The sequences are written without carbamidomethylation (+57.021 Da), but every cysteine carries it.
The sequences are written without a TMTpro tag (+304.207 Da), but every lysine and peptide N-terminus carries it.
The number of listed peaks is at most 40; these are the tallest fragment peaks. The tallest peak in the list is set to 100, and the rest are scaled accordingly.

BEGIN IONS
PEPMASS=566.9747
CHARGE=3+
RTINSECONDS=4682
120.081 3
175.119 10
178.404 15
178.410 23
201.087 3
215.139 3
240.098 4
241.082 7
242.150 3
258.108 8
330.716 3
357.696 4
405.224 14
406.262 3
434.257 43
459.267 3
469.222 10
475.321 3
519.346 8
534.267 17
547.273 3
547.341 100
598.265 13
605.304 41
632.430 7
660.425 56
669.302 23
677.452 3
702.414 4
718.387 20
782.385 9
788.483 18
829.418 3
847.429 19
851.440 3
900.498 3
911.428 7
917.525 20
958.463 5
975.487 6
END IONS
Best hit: ELLQELAEFM(ox)R (99%)
Mods: oxidation on M10 | Mass error: +2.3 ppm | Explained intensity: 85% | Bond coverage: 9 of 10 | Protein's organism: Homo sapiens | Precursor neutral mass: 1697.902 Da | Stretches of unproven order: F9-M10
Identified fragments: 120.081 -> immonium F, 175.119 -> y1+, 201.087 -> AE internal, 240.098 -> QE-H2O internal, 242.150 -> LQ internal, 258.108 -> QE internal, 405.224 -> y3-CH4SO+, 406.262 -> a1+, 434.257 -> b1+, 469.222 -> y3+, 519.346 -> a2+, 534.267 -> y4-CH4SO+, 547.341 -> b2+, 598.265 -> y4+, 605.304 -> y5-CH4SO+, 632.430 -> a3+, 660.425 -> b3+, 669.302 -> y5+, 718.387 -> y6-CH4SO+, 782.385 -> y6+, 788.483 -> b4+, 847.429 -> y7-CH4SO+, 900.498 -> b5-NH3+, 911.428 -> y7+, 917.525 -> b5+, 975.487 -> y8-CH4SO+

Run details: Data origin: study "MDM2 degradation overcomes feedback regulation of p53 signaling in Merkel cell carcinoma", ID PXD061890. The analysed material came from Homo sapiens. Proteolytic enzyme: trypsin. The spectra come from Orbitrap Fusion Lumos, and fragmentation was by HCD.